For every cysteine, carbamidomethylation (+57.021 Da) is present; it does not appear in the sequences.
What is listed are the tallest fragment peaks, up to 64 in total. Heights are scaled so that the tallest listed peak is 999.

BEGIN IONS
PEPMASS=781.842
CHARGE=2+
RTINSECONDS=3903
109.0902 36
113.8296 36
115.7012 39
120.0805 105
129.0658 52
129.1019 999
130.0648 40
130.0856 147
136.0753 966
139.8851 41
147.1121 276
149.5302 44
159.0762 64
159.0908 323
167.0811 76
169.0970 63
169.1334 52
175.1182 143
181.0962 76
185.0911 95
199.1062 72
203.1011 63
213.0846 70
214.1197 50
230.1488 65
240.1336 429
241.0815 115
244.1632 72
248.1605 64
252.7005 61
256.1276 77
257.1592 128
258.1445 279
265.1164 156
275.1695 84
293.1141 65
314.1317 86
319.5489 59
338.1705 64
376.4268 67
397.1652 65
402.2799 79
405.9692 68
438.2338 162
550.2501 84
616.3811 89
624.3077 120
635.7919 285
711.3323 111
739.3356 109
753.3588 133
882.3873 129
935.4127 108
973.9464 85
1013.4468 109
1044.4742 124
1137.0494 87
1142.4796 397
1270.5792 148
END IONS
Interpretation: YEKEMEEWYQK [99%]
Mods: none
Calculated mass: 1561.6759 Da
Share of listed intensity explained: 61%
From protein: TFAM (MEDL_12468, A0A8S3QLQ9)
Residues: 236-246
Neutral mass: 1561.669 Da
Order not fixed by the main ion series: Y1-E2
Marked peaks:
y1-H2O	129.1019
y1-NH3	130.0856
Y immonium	136.0753
y1	147.1121
W immonium	159.0908
y2-H2O	257.1592
y2-NH3	258.1445
a2	265.1164
y2	275.1695
b2	293.1141
b6-NH3++	397.1652
y3	438.2338
b4	550.2501
y4	624.3077
y9++	635.7919
y5	753.3588
y6	882.3873
y7	1013.4468
y8	1142.4796
y9	1270.5792

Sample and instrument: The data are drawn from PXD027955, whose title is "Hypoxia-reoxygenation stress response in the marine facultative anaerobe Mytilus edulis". The biological material was derived from Mytilus edulis. Digestive gland mitochondria; Pro-Q Diamond phosphoprotein enrichment; short SDS-PAGE, in-gel reduction, alkylation, trypsin digestion, StageTip cleanup; nano-LC reversed phase ESI-MS/MS on Q Exactive Plus, label-free. Protein cleavage by trypsin.